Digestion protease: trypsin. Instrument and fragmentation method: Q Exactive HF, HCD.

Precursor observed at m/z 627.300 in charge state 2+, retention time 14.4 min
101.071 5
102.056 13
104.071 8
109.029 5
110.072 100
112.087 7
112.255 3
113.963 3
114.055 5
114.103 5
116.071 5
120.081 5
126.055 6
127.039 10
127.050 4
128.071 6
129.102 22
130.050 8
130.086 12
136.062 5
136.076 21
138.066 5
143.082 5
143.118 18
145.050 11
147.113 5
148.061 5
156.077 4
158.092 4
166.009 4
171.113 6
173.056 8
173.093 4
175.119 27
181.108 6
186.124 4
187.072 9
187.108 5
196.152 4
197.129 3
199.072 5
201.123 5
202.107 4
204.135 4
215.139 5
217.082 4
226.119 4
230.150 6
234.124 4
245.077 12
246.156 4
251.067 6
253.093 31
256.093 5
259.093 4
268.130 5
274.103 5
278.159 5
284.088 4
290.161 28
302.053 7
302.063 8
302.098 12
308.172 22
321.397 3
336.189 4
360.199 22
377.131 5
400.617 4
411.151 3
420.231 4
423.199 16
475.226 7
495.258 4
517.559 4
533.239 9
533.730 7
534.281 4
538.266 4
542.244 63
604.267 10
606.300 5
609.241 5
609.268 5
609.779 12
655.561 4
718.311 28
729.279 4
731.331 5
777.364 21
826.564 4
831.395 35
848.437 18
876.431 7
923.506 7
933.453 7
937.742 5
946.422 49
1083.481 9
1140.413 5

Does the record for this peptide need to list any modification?
Yes. Modification list: deamidation on N4.

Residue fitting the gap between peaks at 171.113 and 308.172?
The peaks are 137.059 apart, matching histidine (H) with residue mass 137.059.

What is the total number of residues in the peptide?
Residue count: 11.

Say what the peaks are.
* 110.072 = imm(H)
* 542.244 = y(9)++
* 946.422 = y(8)
* 831.395 = y(7)
* 253.093 = int HN(+0.98)
* 290.161 = b(3)-H2O
* 718.311 = y(6)
* 175.119 = y(1)
* 308.172 = b(3)
* 360.199 = y(3)
* 143.118 = a(2)
* 423.199 = b(4)
* 102.056 = imm(E)
* 245.077 = int ED
* 604.267 = y(5)
* 1083.481 = y(9)
* 533.239 = y(9)-H2O++
* 112.087 = imm(R-NH3)
* 475.226 = y(4)
* 533.730 = y(9)-NH3++
* 171.113 = b(2)
* 246.156 = y(2)
* 217.082 = int ED-CO
* 158.092 = y(1)-NH3

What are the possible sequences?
{"GIHN(+0.98)LNEDNAR": "very strong"}

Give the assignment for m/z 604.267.
For m/z 604.267, the assignment is y(5): the last 5 residues (EDNAR), charge 1+.

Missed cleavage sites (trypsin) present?
None present.

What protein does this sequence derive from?
Non-specific lipid-transfer protein (P24296, Triticum aestivum), residues 80 to 90; it is shared, with other genes numbering 3.